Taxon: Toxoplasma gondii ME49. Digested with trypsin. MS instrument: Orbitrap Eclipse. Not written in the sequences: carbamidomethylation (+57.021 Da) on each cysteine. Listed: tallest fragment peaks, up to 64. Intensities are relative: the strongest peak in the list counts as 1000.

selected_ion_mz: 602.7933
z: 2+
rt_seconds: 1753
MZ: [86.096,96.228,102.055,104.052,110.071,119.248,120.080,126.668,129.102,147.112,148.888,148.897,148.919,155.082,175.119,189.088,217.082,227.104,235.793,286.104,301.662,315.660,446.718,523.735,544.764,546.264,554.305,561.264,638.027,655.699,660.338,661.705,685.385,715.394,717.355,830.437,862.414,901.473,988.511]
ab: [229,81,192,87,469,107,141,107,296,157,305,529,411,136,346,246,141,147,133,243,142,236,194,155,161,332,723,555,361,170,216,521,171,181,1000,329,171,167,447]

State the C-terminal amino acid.
It is arginine (R).

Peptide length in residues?
A total of 12 residues.

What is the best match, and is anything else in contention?
SESALGVAAEDR, probability 0.99

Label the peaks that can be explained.
y7 717.355, y5 561.264, y10 988.511, y1 175.119, y8 830.437, a2 189.088, b3-H2O 286.104, immonium L/I 86.096, y6 660.338, immonium E 102.055, y9 901.473, b2 217.082

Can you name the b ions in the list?
b2.

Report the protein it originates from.
BCS1 family isoform 9, putative (TGME49_243490, S8F6Y6), residues 341 to 352.

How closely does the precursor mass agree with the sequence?
The calculated m/z is 602.7938, so the error is -0.9 ppm.